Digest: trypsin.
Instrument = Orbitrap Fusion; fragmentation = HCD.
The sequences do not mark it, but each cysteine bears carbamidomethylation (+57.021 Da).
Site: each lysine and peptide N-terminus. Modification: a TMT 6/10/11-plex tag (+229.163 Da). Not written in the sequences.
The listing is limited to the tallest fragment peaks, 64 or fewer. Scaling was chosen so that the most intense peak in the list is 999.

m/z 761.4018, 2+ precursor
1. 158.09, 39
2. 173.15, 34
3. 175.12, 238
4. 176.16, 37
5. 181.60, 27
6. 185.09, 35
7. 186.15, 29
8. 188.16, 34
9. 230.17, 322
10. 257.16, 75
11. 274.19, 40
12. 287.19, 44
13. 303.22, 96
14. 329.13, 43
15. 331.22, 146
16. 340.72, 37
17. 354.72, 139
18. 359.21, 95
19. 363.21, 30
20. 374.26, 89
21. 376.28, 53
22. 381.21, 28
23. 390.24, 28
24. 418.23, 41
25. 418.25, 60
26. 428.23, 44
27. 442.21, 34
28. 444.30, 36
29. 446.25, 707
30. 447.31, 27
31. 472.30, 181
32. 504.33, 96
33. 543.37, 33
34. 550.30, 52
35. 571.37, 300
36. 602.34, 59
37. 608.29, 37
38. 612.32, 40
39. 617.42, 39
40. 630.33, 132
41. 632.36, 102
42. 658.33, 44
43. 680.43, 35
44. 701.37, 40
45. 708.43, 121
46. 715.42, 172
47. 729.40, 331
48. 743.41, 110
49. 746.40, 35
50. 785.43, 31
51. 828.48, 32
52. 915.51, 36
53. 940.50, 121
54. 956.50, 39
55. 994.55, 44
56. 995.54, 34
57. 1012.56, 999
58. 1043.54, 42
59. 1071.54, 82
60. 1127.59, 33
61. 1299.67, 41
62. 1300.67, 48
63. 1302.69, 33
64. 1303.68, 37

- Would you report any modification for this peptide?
  Yes, as follows: oxidation on M6.

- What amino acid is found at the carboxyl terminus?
  Arginine (R).

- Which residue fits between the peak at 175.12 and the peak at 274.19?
  With a residue mass of 99.07, valine (V) matches the gap of 99.07.

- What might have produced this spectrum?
  - TDPSIM[+15.9949]GGMIVR: 98%

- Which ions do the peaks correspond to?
  y1 +R at 175.12 | y2 +V at 274.19 | y6 at 632.36 | b1 +T at 331.22 | b2 +D at 446.25 | b4 +PS at 630.33 | b5 +I at 743.41 | y1-NH3 at 158.09 | y2-NH3 at 257.16 | y8-CH4SO at 828.48 | y9-CH4SO at 915.51 | y10-CH4SO at 1012.56 | y11-CH4SO at 1127.59 | b2-H2O at 428.23 | b4-H2O at 612.32 | b8-CH4SO at 940.50 | b9-CH4SO at 1071.54 | a1 at 303.22 | a2 at 418.25 | a4 at 602.34 | a5 at 715.42 | prec-CH4SO 2+ at 729.40 | intact tag at 230.17
Probable co-eluting peptide: EIVHIQAGQCGNQIGAK (3+), giving y1 at 376.28 | y2 at 447.31 | b2 at 472.30 | y3 at 504.33 | b3 at 571.37 | y4 at 617.42 | b4 at 708.43